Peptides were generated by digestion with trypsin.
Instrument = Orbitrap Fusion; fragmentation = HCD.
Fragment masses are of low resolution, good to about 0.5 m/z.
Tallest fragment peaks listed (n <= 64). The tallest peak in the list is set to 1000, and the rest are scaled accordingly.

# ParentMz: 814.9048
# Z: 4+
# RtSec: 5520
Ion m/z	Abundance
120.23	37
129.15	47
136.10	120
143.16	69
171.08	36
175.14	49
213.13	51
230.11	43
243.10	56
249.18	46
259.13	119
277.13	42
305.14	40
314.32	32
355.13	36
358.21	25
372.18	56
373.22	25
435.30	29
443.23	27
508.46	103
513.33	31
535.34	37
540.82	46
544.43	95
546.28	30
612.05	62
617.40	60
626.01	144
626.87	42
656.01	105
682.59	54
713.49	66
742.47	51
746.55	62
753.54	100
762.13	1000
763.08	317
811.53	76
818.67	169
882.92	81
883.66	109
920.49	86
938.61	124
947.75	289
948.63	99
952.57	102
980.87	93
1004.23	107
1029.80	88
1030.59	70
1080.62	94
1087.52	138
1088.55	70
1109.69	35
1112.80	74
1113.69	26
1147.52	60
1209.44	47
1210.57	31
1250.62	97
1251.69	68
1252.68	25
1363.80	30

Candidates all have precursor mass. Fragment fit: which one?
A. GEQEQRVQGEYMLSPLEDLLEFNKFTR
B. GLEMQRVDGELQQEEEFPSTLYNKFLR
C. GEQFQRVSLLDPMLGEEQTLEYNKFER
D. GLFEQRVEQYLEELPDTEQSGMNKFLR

D, GLFEQRVEQYLEELPDTEQSGMNKFLR.

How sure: 99%
Ion assignments: 120.23 [immonium F], 136.10 [immonium Y], 143.16 [a2], 171.08 [b2], 175.14 [y1], 435.30 [y3], 508.46 [y13+++], 540.82 [y9++], 544.43 [b9++], 626.01 [b10++], 656.01 [y11++], 682.59 [b11++], 762.13 [y13++], 811.53 [b13++], 818.67 [y14++], 882.92 [y15++], 938.61 [y16-H2O++], 947.75 [y16++], 952.57 [y8], 980.87 [y24+++], 1004.23 [y17++], 1029.80 [y25+++], 1080.62 [y9], 1087.52 [b9], 1088.55 [b9 iso1], 1209.44 [y10], 1210.57 [y10 iso1], 1250.62 [b10], 1251.69 [b10 iso1], 1363.80 [b11]